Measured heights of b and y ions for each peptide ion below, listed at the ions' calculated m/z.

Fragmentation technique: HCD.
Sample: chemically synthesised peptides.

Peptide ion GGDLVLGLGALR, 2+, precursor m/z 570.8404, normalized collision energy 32
115.050 = 2 b2
175.119 = 5 y1
230.077 = 23 b3
288.203 = 2 y2
343.161 = 31 b4
359.240 = 3 y3
416.262 = 17 y4
442.230 = 16 b5
529.346 = 9 y5
555.314 = 3 b6
586.367 = 74 y6
612.335 = 2 b7
699.451 = 100 y7
798.520 = 32 y8
911.604 = 2 y9

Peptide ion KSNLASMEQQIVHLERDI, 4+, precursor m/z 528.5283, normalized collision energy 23
132.102 = 2 y1
257.653 = 12 b5²⁺
301.169 = 10 b6²⁺
330.177 = 6 b3
366.689 = 2 b7²⁺
374.880 = 2 y9³⁺
391.711 = 6 y6²⁺
403.230 = 2 y3
417.567 = 6 y10³⁺
431.210 = 10 b8²⁺
441.246 = 12 y7²⁺
443.261 = 46 b4
460.581 = 9 y11³⁺
495.240 = 3 b9²⁺
497.788 = 20 y8²⁺
504.261 = 23 y12³⁺
514.298 = 32 b5
532.273 = 2 y4
533.272 = 17 y13³⁺
556.951 = 3 y14³⁺
559.269 = 3 b10²⁺
561.817 = 45 y9²⁺
601.330 = 52 b6
615.811 = 1 b11²⁺
625.846 = 81 y10²⁺
645.357 = 4 y5
690.367 = 100 y11²⁺
732.371 = 28 b7
755.888 = 27 y12²⁺
782.416 = 7 y6
799.404 = 58 y13²⁺
834.922 = 2 y14²⁺
861.413 = 7 b8
881.484 = 3 y7

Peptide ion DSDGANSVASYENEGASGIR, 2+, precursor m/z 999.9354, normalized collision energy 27
175.119 = 7 y1
203.066 = 2 b2
288.203 = 2 y2
318.093 = 2 b3
345.224 = 6 y3
375.115 = 6 b4
432.257 = 12 y4
446.152 = 15 b5
503.294 = 4 y5
560.195 = 9 b6
560.315 = 19 y6
647.227 = 14 b7
689.358 = 7 y7
746.295 = 10 b8
803.401 = 20 y8
817.332 = 6 b9
904.364 = 3 b10
932.443 = 25 y9
1095.506 = 27 y10
1182.539 = 59 y11
1196.470 = 1 b12
1253.576 = 100 y12
1352.644 = 18 y13
1439.676 = 17 y14
1553.719 = 11 y15

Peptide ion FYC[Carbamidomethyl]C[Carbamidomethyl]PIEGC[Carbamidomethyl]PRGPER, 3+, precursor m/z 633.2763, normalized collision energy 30
175.119 = 4 y1
311.139 = 10 b2
458.236 = 2 y4
464.725 = 11 y8²⁺
471.170 = 8 b3
529.246 = 5 y9²⁺
585.788 = 5 y10²⁺
634.314 = 100 y11²⁺
714.330 = 50 y12²⁺
794.345 = 81 y13²⁺
875.877 = 9 y14²⁺
928.442 = 1 y8

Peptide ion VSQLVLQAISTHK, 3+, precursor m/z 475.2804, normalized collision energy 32
147.113 = 12 y1
187.108 = 35 b2
236.629 = 2 y4²⁺
284.172 = 43 y2
293.171 = 8 y5²⁺
315.166 = 23 b3
328.690 = 4 y6²⁺
385.219 = 25 y3
392.719 = 8 y7²⁺
428.250 = 60 b4
449.261 = 25 y8²⁺
472.251 = 97 y4
498.795 = 11 y9²⁺
527.319 = 25 b5
555.338 = 12 y10²⁺
585.336 = 56 y5
619.367 = 4 y11²⁺
640.403 = 6 b6
656.373 = 100 y6
662.883 = 9 y12²⁺
784.431 = 45 y7
839.499 = 2 b8
897.515 = 70 y8
996.584 = 34 y9
1109.668 = 16 y10

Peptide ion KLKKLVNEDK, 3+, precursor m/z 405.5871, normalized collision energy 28
147.113 = 35 y1
242.186 = 20 b2
249.692 = 8 b4²⁺
262.140 = 47 y2
355.768 = 12 b6²⁺
370.281 = 12 b3
477.311 = 13 b8²⁺
487.287 = 50 y8²⁺
505.225 = 73 y4
534.824 = 28 b9²⁺
543.830 = 100 y9²⁺
604.294 = 42 y5
717.378 = 53 y6
845.473 = 53 y7

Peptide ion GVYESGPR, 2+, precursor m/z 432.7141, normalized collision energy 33
157.097 = 10 b2
175.119 = 3 y1
272.172 = 3 y2
320.160 = 3 b3
329.193 = 12 y3
354.669 = 3 y6²⁺
416.225 = 88 y4
545.268 = 60 y5
690.309 = 4 b7
708.331 = 100 y6

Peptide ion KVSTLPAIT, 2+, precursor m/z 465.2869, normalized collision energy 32
120.066 = 51 y1
228.171 = 1 b2
233.150 = 10 y2
313.697 = 11 b6²⁺
315.203 = 2 b3
349.216 = 2 b7²⁺
401.239 = 8 y4
416.250 = 2 b4
529.334 = 44 b5
626.387 = 2 b6
697.424 = 100 b7
702.403 = 2 y7
810.508 = 14 b8

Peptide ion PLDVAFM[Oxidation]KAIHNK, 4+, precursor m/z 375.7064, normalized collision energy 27
147.113 = 40 y1
211.144 = 29 b2
261.156 = 31 y2
286.494 = 7 y7³⁺
326.171 = 100 b3
355.719 = 13 y6²⁺
398.215 = 32 y3
425.239 = 68 b4
429.237 = 27 y7²⁺
496.277 = 22 b5
502.771 = 45 y8²⁺
511.299 = 15 y4
538.289 = 46 y9²⁺
582.336 = 49 y5
643.345 = 9 b6
645.337 = 31 y11²⁺
710.431 = 29 y6

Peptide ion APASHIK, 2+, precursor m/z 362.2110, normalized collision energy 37
147.113 = 95 y1
169.097 = 42 b2
260.197 = 44 y2
326.692 = 37 y6²⁺
397.256 = 40 y3
484.288 = 51 y4
555.325 = 100 y5
652.378 = 9 y6

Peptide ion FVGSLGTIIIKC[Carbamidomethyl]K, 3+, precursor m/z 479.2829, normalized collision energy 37
147.113 = 9 y1
247.144 = 19 b2
304.166 = 3 b3
307.143 = 100 y2
331.207 = 4 y5²⁺
387.749 = 6 y6²⁺
435.238 = 65 y3
438.273 = 4 y7²⁺
466.784 = 10 y8²⁺
523.326 = 7 y9²⁺
548.323 = 58 y4
566.842 = 1 y10²⁺
595.352 = 6 y11²⁺
661.407 = 63 y5
774.491 = 25 y6
875.538 = 15 y7
932.560 = 40 y8
1045.644 = 4 y9

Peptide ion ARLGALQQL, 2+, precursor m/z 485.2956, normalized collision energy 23
132.102 = 12 y1
228.146 = 10 b2
260.160 = 34 y2
291.690 = 10 b6²⁺
341.230 = 2 b3
355.719 = 52 b7²⁺
388.219 = 6 y3
398.251 = 3 b4
419.748 = 46 b8²⁺
469.288 = 22 b5
501.303 = 2 y4
582.372 = 75 b6
710.431 = 100 b7
742.446 = 4 y7
838.489 = 26 b8

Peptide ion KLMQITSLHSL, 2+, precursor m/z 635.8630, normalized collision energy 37
110.071 = 100 immonium H
132.102 = 6 y1
219.134 = 5 y2
242.186 = 9 b2
356.193 = 28 y3
501.285 = 3 b4
526.800 = 3 b9²⁺
556.309 = 6 y5
570.316 = 6 b10²⁺
614.369 = 4 b5
657.357 = 9 y6
770.441 = 7 y7
802.449 = 8 b7
898.499 = 6 y8
915.533 = 17 b8
1029.540 = 8 y9
1142.624 = 3 y10

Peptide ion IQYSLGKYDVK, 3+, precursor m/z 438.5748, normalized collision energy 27
147.113 = 28 y1
242.150 = 30 b2
246.181 = 100 y2
355.198 = 3 y6²⁺
361.208 = 3 y3
405.213 = 2 b3
411.740 = 10 y7²⁺
455.256 = 17 y8²⁺
492.245 = 2 b4
524.271 = 11 y4
534.772 = 3 b9²⁺
536.787 = 70 y9²⁺
600.817 = 33 y10²⁺
652.366 = 4 y5
709.388 = 30 y6
822.472 = 15 y7
909.504 = 23 y8
1068.536 = 1 b9
1072.567 = 1 y9